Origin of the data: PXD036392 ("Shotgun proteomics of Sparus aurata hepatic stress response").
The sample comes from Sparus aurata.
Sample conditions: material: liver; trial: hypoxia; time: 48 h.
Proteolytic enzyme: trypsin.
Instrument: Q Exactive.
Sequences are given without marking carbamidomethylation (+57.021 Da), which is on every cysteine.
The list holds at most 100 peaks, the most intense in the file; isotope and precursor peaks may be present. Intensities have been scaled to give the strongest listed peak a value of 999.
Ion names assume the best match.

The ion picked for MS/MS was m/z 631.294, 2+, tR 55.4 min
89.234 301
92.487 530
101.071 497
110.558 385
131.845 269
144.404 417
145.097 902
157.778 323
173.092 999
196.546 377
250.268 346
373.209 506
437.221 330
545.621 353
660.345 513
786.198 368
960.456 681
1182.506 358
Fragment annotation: 660.345 y5; 960.456 y8; 173.092 b2; 145.097 a2; 101.071 Imm-Q
ID: TAEGDQWELGR
How sure: strong, 90%
Runners-up: none
Mods: none; Molecular formula: C53H80N16O20; Monoisotopic mass: 1260.5735 Da; Cleavages seen: 3 of 10; Protein: Solute carrier family 22 member 16 (slc22a16, A0A671X3F6); Protein's organism: Sparus aurata; Precursor neutral mass: 1260.573 Da